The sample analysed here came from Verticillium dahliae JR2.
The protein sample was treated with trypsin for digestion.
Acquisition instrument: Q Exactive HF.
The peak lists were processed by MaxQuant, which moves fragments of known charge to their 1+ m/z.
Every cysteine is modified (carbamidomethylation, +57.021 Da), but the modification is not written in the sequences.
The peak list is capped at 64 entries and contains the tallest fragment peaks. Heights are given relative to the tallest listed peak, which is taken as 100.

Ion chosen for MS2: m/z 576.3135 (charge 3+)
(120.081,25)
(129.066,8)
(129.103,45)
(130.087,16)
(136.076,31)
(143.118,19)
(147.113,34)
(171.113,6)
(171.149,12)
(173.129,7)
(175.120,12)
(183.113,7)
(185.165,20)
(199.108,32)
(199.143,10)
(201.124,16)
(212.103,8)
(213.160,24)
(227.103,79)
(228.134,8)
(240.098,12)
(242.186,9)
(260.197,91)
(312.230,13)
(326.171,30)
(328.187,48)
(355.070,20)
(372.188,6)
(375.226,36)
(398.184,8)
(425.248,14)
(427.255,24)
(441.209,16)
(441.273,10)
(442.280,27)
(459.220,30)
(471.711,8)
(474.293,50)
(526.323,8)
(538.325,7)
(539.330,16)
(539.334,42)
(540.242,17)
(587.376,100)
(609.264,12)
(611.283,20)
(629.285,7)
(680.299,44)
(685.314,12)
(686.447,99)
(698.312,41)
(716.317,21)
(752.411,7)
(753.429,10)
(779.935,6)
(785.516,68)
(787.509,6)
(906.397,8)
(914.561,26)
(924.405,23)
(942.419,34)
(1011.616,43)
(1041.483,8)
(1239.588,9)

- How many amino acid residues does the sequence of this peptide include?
  16 residues in total.

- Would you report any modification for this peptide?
  No, nothing to report.

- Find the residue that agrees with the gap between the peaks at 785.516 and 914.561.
  The spacing of 129.045 matches glutamate (E), whose residue mass is 129.043.

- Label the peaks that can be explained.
  147.113 y1 +K; 260.197 y2 +L; 375.226 y3 +D; 474.293 y4 +V; 587.376 y5 +I; 686.447 y6 +V; 785.516 y7 +V; 914.561 y8 +E; 1011.616 y9 +P; 629.285 b6; 716.317 b7 +S; 942.419 b9 +PE; 471.711 b9 2+; 1041.483 b10 +V; 129.103 y1-H2O; 130.087 y1-NH3; 242.186 y2-H2O; 240.098 b2-H2O; 540.242 b5-H2O; 611.283 b6-H2O; 698.312 b7-H2O; 398.184 b8-H2O 2+; 924.405 b9-H2O; 171.149 int(VV-CO); 185.165 int(VI-CO); 199.108 int(PE-CO); 199.143 int(VV); 213.160 int(VI); 227.103 int(PE); 312.230 int(VVI); 326.171 int(PEV); 328.187 int(EVV); 372.188 int(KGDA); 427.255 int(VIVD); 441.273 int(EVVI); 538.325 int(PEVVI)

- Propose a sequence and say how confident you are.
  EQKGDASPEVVIVDLK, probability 99%